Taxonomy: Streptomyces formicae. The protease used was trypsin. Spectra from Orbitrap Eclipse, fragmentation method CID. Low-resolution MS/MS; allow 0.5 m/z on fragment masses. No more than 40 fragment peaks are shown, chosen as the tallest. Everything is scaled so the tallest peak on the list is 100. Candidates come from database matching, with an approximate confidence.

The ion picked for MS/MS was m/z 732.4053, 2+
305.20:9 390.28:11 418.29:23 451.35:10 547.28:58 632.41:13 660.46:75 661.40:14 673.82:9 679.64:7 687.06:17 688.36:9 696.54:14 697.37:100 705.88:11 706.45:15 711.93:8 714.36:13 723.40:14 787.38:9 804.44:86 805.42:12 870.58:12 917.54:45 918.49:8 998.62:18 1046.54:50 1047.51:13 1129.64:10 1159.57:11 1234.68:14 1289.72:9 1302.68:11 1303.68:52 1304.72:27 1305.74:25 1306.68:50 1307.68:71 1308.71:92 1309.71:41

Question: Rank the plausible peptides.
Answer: {"[TMTpro]-LEIPLGAMC[Carbamidomethyl]R": 0.99}

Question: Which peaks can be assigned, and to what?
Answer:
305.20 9 unknown
390.28 11 a1
418.29 23 b1
451.35 10 unknown
547.28 58 b2
632.41 13 a3
660.46 75 b3
661.40 14 b3+i
673.82 9 unknown
679.64 7 unknown
687.06 17 unknown
688.36 9 unknown
696.54 14 unknown
697.37 100 unknown
705.88 11 unknown
706.45 15 unknown
711.93 8 unknown
714.36 13 unknown
723.40 14 p-H2O^2
787.38 9 y7-NH3
804.44 86 y7
805.42 12 y7+i
870.58 12 b5
917.54 45 y8
918.49 8 y8+i
998.62 18 b7
1046.54 50 y9
1047.51 13 y9+i
1129.64 10 b8
1159.57 11 unknown
1234.68 14 unknown
1289.72 9 b9
1302.68 11 unknown
1303.68 52 unknown
1304.72 27 unknown
1305.74 25 unknown
1306.68 50 unknown
1307.68 71 unknown
1308.71 92 unknown
1309.71 41 unknown

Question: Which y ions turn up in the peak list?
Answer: y7, y8 and y9.